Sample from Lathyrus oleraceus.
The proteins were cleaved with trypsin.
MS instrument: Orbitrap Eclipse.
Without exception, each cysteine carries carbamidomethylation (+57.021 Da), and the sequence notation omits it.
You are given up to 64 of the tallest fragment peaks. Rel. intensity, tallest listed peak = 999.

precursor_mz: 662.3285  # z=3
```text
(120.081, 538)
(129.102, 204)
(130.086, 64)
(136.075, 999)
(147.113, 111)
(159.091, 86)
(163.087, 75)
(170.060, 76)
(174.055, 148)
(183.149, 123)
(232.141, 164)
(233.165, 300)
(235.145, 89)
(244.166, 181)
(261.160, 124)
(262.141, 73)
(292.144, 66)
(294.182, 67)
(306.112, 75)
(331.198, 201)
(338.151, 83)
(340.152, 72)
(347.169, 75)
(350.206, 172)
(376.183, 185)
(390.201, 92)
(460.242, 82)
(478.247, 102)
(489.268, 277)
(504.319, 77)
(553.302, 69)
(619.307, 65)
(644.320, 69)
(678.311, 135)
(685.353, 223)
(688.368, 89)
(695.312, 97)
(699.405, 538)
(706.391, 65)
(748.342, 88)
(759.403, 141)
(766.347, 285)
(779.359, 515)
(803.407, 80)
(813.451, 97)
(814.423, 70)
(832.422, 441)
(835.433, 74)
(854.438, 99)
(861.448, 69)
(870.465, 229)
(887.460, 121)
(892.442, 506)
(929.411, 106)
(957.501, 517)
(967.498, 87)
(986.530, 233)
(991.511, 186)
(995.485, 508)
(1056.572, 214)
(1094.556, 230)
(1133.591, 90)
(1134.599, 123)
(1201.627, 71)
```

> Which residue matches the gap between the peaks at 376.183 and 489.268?
Measured gap 113.085 versus residue mass 113.084: a match to leucine or isoleucine (L/I).

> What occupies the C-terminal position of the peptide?
That is lysine (K).

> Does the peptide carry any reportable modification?
Yes. Modification list: oxidation on M6.

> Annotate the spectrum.
y1 +K 147.113 | y2 +D 262.141 | y3 +N 376.183 | y4 +L 489.268 | y6 +PI 699.405 | y6^2+ 350.206 | y7 +N 813.451 | y8 +G 870.465 | y9 +S 957.501 | y10 +V 1056.572 | b2 +FL 261.160 | b3 +E 390.201 | b6 +ASM[Oxidation] 695.312 | b7 +A 766.347 | b8 +Y 929.411 | y1-H2O 129.102 | y1-NH3 130.086 | y11-H2O 1201.627 | b7-H2O 748.342 | a2 233.165 | ASM[Oxidation] internal 306.112 | PILND internal 553.302 | imm. F 120.081 | imm. Y 136.075

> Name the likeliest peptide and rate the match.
{"FLEASM[Oxidation]AYVSGNPILNDK": "99%"}